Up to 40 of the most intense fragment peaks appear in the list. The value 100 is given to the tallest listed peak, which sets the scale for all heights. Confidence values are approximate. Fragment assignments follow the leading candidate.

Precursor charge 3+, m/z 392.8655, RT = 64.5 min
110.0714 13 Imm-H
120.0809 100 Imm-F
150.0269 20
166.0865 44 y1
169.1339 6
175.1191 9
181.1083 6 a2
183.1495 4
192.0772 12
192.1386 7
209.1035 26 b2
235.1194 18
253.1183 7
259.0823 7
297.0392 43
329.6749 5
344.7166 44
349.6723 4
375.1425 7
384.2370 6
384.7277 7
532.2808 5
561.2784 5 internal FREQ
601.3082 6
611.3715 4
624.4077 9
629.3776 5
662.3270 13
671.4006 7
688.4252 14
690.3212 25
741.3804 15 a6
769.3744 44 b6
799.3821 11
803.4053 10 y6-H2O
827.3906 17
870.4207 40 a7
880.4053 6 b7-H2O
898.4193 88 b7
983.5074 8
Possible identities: {"AHFREQELF": 0.99}
Chemical formula: C54H77N15O15
Precursor error: +2.0 ppm
Explained intensity: 55%
Cleavages seen: 4 of 8
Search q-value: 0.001
Precursor neutral mass: 1175.575 Da
Order taken from the database: A1-H2, F3-Q6

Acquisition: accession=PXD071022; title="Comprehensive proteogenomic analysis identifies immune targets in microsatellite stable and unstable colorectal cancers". Sampled organism(s): Homo sapiens. The sample: material: primary tumor tissue (colon); clinical group: colorectal adenocarcinoma; extract: HLA class I peptides (W6/32 immunoprecipitation). Was there a digestion step? No, the peptides were measured without protease treatment. Recorded on Orbitrap Ascend.